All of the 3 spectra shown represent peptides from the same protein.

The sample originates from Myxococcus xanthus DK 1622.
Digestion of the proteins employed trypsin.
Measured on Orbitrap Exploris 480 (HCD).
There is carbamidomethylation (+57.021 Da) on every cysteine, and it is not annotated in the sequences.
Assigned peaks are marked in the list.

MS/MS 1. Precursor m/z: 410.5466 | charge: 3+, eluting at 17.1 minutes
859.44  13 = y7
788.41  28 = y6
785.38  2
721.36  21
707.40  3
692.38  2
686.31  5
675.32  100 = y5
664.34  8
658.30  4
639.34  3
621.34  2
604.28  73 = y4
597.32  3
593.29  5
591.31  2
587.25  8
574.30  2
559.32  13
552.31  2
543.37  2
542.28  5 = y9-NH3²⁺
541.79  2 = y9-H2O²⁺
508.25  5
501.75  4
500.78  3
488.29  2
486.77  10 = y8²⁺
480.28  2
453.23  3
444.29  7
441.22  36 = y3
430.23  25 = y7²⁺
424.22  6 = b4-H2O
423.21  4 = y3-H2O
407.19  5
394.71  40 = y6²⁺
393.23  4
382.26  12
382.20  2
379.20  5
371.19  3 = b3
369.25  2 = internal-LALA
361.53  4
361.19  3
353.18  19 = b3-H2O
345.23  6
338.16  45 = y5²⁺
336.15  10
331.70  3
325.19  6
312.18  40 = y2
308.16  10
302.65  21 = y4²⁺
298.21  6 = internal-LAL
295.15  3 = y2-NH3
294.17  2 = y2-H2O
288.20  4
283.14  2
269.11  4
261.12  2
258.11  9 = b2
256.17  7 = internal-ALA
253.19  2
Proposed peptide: EQLALAYEHR 99%

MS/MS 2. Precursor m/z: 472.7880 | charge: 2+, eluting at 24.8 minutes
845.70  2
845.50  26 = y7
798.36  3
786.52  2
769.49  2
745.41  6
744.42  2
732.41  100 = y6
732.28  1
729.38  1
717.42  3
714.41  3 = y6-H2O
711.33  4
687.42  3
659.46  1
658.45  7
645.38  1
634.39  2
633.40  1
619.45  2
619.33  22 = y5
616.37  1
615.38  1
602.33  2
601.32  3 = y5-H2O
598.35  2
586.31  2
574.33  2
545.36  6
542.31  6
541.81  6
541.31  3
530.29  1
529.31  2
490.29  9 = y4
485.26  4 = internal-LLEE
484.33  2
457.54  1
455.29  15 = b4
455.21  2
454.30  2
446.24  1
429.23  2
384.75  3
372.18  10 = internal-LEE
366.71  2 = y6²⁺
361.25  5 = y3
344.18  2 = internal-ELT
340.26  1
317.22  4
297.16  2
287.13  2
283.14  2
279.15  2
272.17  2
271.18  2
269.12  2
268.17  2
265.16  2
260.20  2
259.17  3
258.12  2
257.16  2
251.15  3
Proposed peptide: VLLEELTK 99%

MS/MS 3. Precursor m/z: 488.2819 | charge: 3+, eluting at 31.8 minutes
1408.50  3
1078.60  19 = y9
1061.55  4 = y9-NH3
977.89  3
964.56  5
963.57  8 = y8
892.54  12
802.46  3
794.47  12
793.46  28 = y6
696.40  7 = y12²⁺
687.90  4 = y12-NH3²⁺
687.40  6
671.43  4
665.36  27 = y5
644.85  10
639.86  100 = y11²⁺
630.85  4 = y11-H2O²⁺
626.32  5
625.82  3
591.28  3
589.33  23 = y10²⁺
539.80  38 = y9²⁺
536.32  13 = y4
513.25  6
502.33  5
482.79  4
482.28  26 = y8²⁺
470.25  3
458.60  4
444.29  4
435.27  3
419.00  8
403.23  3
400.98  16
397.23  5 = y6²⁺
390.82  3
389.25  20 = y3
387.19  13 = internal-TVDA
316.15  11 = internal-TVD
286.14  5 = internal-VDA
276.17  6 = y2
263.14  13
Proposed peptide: ALTVDAVKEFLTR 99%

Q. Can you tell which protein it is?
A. Teichoic acid biosynthesis protein (MXAN_1404, Q1DCG2).

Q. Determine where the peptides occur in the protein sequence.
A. VLLEELTK (20-27), ALTVDAVKEFLTR (309-321), EQLALAYEHR (346-355).

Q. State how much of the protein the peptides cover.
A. Coverage = 31/365 residues = 8%.